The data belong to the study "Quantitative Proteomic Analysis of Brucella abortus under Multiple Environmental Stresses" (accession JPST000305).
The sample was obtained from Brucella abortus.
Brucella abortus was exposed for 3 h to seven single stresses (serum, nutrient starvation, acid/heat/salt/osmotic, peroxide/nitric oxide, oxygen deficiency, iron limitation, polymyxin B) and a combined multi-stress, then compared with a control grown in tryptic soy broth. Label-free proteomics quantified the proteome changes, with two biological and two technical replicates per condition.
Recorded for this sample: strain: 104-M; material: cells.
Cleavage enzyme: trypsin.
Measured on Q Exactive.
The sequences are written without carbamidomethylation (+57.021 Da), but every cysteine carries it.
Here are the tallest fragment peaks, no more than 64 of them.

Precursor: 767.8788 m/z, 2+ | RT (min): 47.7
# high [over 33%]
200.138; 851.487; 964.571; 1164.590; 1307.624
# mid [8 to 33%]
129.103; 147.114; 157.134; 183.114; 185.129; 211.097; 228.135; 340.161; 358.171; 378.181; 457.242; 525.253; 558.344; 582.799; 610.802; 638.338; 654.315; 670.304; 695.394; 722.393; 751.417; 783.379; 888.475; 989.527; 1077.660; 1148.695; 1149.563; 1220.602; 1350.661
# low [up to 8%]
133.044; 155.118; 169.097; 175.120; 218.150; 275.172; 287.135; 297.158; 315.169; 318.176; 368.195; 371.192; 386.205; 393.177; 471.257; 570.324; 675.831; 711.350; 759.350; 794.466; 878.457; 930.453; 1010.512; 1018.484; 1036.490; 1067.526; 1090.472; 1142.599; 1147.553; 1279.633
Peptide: NISACTHLLFCAK
P(correct): 99%
Not ruled out: nothing close
PTMs: only the fixed ones | Precursor mass error: -0.1 ppm | Share of listed intensity explained: 44% | Measured neutral mass: 1533.743 Da | Order taken from the database: N1-I2
Ion assignments: 200.138 = a2 | 1307.624 = y11 | 228.135 = b2 | 654.315 = y11²⁺ | 638.338 = y5 | 751.417 = y6 | 129.103 = y1-H2O | 1220.602 = y10 | 525.253 = y4 | 888.475 = y7 | 147.114 = y1 | 989.527 = y8 | 1149.563 = y9 | 378.181 = y3 | 610.802 = y10²⁺ | 297.158 = b3-H2O | 368.195 = b4-H2O | 133.044 = Imm-C(cam) | 315.169 = b3 | 386.205 = b4 | 218.150 = y2 | 1010.512 = b9
Probable co-eluting peptide: VSAQAILGVHAAGIAR, 2+, precursor 767.45. Ions: 175.120 = y1 | 457.242 = b5 | 570.324 = b6 | 695.394 = y7 | 794.466 = y8 | 851.487 = y9 | 964.571 = y10 | 1077.660 = y11 | 1148.695 = y12